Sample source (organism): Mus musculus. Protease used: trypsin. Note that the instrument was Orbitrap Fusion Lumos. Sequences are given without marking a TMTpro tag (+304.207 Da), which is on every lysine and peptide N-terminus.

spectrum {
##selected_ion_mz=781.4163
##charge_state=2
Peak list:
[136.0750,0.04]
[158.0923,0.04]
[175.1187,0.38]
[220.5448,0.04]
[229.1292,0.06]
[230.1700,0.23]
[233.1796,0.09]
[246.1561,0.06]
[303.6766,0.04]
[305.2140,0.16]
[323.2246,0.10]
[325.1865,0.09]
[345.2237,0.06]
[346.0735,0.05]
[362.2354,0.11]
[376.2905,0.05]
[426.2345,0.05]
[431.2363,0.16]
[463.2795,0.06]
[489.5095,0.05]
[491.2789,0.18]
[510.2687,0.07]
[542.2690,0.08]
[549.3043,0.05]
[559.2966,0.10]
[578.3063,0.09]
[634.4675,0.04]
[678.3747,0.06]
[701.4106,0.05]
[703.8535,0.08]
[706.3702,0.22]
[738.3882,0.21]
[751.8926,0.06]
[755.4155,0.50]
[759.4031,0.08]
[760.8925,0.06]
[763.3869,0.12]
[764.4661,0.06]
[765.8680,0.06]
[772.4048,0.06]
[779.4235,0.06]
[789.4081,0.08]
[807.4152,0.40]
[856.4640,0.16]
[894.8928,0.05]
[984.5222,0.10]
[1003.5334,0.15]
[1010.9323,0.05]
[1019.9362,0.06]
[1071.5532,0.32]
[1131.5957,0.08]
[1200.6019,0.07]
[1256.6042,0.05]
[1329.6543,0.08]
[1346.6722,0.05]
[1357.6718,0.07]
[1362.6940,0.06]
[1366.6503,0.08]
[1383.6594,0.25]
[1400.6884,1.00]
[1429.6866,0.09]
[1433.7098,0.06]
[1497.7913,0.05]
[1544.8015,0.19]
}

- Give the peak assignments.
  755.4155 y7 | 807.4152 b5 | 175.1187 y1 | 1071.5532 y10 | 706.3702 b4 | 738.3882 y7-NH3 | 491.2789 b2 | 856.4640 y8 | 431.2363 y4 | 305.2140 tag ion | 1003.5334 b7 | 362.2354 b1 | 984.5222 y9 | 559.2966 y5 | 325.1865 int. PVQ | 578.3063 b3 | 1131.5957 b8 | 542.2690 y5-NH3 | 789.4081 b5-H2O | 510.2687 int. PVQGQ | 1200.6019 y11 | 229.1292 y2-NH3 | 678.3747 a4 | 246.1561 y2 | 463.2795 a2 | 772.4048 precursor-H2O²⁺ | 779.4235 a5 | 426.2345 int. QTPV | 158.0923 y1-NH3

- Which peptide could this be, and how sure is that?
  {"GESQTPVQGQAR": 0.99}

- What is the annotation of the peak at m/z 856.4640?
  The signal at m/z 856.4640 corresponds to y8, namely the last 8 residues (TPVQGQAR), charge 1+.

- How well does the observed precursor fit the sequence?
  Referenced to the computed m/z of 781.4163, the error is 0.0 ppm.

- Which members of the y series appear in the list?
  y1, y2, y4, y5, y7, y8, y9, y10 and y11.

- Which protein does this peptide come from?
  Bromodomain adjacent to zinc finger domain protein 2A (Baz2a, Q91YE5), residues 716 to 727.